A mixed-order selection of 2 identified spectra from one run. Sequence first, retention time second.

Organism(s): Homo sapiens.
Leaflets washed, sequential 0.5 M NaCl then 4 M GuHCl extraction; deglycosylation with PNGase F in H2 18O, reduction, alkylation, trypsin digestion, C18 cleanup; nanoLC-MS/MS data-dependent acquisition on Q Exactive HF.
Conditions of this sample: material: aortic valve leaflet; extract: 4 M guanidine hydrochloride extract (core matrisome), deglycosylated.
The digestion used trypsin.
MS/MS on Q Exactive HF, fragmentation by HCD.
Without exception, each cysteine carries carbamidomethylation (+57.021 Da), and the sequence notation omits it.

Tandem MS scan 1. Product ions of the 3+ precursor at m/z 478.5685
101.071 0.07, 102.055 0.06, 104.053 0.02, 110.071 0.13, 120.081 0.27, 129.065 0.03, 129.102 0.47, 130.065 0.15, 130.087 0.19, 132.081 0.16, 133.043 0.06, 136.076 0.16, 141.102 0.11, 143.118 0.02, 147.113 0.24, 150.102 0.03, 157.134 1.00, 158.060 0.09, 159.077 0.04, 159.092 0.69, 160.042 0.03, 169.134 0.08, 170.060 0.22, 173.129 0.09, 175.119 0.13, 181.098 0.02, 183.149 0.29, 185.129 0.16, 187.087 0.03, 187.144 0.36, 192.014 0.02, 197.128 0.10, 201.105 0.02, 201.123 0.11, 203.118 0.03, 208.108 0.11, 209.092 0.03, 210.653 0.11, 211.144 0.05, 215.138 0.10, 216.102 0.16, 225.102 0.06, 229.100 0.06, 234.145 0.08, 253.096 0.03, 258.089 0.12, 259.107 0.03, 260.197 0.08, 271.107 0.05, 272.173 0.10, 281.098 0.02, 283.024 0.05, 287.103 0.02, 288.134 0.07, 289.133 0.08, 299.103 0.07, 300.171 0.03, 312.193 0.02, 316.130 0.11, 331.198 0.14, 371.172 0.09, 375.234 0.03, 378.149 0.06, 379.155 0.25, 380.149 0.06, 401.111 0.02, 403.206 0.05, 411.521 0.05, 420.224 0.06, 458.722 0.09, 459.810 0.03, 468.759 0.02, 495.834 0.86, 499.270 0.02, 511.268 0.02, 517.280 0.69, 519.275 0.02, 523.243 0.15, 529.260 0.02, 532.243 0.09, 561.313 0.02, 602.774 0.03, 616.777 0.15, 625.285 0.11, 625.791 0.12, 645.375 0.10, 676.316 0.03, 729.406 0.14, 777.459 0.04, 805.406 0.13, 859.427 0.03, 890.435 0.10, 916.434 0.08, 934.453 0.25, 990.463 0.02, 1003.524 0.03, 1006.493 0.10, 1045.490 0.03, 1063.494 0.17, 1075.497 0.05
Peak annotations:
102.055 imm(E)
129.102 y1-H2O
130.087 y1-NH3
133.043 imm(C(cam))
147.113 y1
157.134 a2
159.092 imm(W)
185.129 b2
260.197 y2
371.172 internal PCL
403.206 y6(2+)
420.224 y3
458.722 y7-H2O(2+)
499.270 y4-H2O
517.280 y4
523.243 y8-H2O(2+)
616.777 y9-NH3(2+)
625.285 y9(2+)
625.791 y9(2+)+i
645.375 y5
805.406 y6
916.434 y7-H2O
934.453 y7
1063.494 y8
ID: ALWEECKPCLK
Assignment confidence: 0.99
Elution time: 36.9 minutes

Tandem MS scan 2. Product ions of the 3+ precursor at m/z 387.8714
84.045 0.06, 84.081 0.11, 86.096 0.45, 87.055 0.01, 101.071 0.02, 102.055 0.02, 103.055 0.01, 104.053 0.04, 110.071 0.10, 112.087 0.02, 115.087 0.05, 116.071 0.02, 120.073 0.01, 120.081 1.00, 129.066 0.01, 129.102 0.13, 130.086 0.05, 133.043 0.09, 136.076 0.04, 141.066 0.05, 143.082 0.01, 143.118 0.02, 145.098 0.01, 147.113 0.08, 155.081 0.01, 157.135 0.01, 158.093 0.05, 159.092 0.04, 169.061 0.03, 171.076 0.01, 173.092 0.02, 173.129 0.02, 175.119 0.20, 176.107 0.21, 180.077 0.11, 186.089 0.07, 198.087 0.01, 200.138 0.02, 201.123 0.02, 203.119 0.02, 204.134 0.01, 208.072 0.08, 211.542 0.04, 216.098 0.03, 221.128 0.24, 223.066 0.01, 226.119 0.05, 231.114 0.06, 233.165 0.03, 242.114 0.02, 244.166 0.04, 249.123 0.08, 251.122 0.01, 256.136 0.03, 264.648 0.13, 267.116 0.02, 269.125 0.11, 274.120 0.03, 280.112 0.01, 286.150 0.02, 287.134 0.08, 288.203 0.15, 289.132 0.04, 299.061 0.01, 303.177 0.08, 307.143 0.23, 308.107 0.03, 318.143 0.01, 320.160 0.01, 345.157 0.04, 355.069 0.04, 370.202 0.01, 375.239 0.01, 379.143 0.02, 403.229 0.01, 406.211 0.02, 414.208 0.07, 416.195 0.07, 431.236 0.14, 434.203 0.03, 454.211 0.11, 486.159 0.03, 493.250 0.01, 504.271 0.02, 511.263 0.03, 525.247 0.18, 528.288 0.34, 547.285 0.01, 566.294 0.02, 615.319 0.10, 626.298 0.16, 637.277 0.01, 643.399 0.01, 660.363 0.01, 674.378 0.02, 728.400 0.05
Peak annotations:
84.045 imm(Q-NH3)
86.096 imm(L/I)
87.055 imm(N)
101.071 imm(Q)
112.087 imm(R-NH3)
120.081 imm(F)
158.093 a2
169.061 b2-NH3
173.129 internal IS-CO
175.119 y1
186.089 b2
198.087 internal NT-H2O
201.123 internal IS
216.098 internal NT
221.128 internal TF-CO
226.119 internal PQ
231.114 internal TF-H2O
249.123 internal TF
256.136 y4-NH3(2+)
264.648 y4(2+)
269.125 b3-H2O
286.150 y2-NH3
287.134 b3
303.177 y2
406.211 a4
414.208 y3-NH3
416.195 b4-H2O
431.236 y3
434.203 b4
511.263 y4-NH3
528.288 y4
547.285 b5
615.319 y5
728.400 y6
ID: ANTFISPQQR
Assignment confidence: 0.99
Elution time: 24.5 minutes